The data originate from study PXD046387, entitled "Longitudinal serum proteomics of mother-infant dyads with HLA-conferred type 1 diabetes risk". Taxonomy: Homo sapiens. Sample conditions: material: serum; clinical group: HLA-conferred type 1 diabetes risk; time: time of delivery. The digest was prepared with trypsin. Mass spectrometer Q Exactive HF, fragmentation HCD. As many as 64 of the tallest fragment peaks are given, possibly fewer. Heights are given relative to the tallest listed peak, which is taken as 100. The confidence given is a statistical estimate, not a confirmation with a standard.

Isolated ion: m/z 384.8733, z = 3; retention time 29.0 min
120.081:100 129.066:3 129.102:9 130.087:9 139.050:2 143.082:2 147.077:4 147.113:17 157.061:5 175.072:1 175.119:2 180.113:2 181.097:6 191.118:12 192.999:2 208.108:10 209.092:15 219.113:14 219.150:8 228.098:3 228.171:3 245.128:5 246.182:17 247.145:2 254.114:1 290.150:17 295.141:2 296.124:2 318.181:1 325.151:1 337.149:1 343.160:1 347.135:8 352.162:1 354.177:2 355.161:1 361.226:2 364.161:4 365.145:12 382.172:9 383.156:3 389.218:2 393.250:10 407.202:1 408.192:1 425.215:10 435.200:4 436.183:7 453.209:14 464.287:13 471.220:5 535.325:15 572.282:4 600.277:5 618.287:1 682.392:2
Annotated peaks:
147.113,y1 +K
246.182,y2 +V
393.250,y3 +F
464.287,y4 +A
535.325,y5 +A
682.392,y6 +F
471.220,b5
618.287,b6 +F
129.102,y1-H2O
130.087,y1-NH3
228.171,y2-H2O
208.108,b2-H2O
209.092,b2-NH3
295.141,b3-H2O
296.124,b3-NH3
382.172,b4-H2O
383.156,b4-NH3
453.209,b5-H2O
600.277,b6-H2O
143.082,int(AA)
147.077,int(SS-CO)
157.061,int(SS-H2O)
175.072,int(SS)
191.118,int(AF-CO)
219.113,int(AF)
219.150,int(FV-CO)
247.145,int(FV)
290.150,int(AFA)
318.181,int(AFV)
343.160,int(PSSA)
389.218,int(AAFV)
120.081,imm. F
Candidate: QPSSAFAAFVK
Match confidence: high
Formula: C54H81N13O15
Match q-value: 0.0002
Taxon: Homo sapiens
Observed mass: 1151.598 Da
Stretches of unproven order: Q1-A5